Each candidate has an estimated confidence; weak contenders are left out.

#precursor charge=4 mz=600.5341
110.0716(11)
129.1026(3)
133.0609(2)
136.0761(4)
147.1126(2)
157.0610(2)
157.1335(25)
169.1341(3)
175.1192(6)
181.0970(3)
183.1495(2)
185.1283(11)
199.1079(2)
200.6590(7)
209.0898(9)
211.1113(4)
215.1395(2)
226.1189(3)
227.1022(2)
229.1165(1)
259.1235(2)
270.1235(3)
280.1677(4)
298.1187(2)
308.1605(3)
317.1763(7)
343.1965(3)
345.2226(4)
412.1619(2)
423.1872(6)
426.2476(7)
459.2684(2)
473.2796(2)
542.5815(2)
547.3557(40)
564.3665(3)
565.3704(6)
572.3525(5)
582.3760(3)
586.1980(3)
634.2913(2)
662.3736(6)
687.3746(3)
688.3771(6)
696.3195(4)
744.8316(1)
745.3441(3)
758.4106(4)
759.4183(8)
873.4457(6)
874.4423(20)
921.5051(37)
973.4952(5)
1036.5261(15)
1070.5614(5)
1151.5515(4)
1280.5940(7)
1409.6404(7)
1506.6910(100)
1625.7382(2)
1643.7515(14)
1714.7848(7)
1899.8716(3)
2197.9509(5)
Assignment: ALEWNAAHPEEDDGGQPRPPGR [0.99]
Modified residues: none
Elemental formula: C102H151N33O35
Monoisotopic mass: 2398.1050 Da
Intensity explained: 60%
Observed mass: 2398.107 Da
Order not fixed by the main ion series: A1-L2, E3-W4, N5-A6, G14-R18, P19-G21
Peak labels:
y1 175.12
y4 426.25
y9 921.51
y10 1036.53
y11 1151.55
y12 1280.59
y13 1409.64
y14 1506.69
y15 1643.75
y16 1714.78
y18 1899.87
b2 185.13
y6-NH3 662.37
y13-H2O^2+ 696.32
y14-NH3^2+ 745.34
y15-H2O 1625.74
y20-NH3 2197.95
a2 157.13
PE-CO internal 199.11
PE-H2O internal 209.09
QP internal 226.12
PE internal 227.10
PEEDD internal 586.20
immonium H 110.07

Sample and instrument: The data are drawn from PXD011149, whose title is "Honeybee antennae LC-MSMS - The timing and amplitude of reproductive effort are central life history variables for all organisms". The sample derives from Apis mellifera. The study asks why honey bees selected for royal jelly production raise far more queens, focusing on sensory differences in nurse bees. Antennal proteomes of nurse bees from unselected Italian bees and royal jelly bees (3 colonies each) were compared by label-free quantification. Digestion: trypsin. The spectra were recorded on Q Exactive.